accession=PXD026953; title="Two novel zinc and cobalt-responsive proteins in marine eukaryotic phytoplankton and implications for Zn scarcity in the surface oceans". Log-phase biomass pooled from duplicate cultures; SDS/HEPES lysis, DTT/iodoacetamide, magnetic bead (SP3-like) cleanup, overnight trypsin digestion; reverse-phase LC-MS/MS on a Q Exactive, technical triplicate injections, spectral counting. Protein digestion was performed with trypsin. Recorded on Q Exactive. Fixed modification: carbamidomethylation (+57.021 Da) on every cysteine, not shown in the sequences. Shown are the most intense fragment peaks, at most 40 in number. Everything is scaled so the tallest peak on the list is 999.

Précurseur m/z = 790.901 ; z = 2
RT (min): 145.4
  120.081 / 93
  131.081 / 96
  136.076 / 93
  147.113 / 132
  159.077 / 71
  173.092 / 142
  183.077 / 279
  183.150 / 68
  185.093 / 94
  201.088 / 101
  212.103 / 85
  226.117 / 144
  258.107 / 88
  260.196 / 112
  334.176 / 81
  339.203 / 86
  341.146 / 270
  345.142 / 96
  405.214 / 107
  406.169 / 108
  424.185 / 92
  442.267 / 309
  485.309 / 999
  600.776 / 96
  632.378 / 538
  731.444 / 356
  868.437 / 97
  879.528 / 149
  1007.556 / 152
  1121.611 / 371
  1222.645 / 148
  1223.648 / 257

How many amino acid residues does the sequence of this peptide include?
Peptide length = 14 residues.

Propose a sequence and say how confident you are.
* EAGTTNEFVFPQIK, probability 99%

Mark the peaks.
120.081 [immonium F]; 131.081 [GT-CO internal]; 147.113 [y1]; 159.077 [GT internal]; 173.092 [a2]; 183.077 [b2-H2O]; 201.088 [b2]; 226.117 [PQ internal]; 258.107 [b3]; 260.196 [y2]; 339.203 [PQI internal]; 341.146 [b4-H2O]; 345.142 [TNE internal]; 485.309 [y4]; 632.378 [y5]; 731.444 [y6]; 1007.556 [y8]; 1121.611 [y9]; 1222.645 [y10]

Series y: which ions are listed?
y1, y2, y4, y5, y6, y8, y9 and y10.

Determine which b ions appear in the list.
b2 and b3.

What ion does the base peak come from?
Assignment for m/z 485.309: y4, i.e. the last 4 residues (PQIK), charge 1+.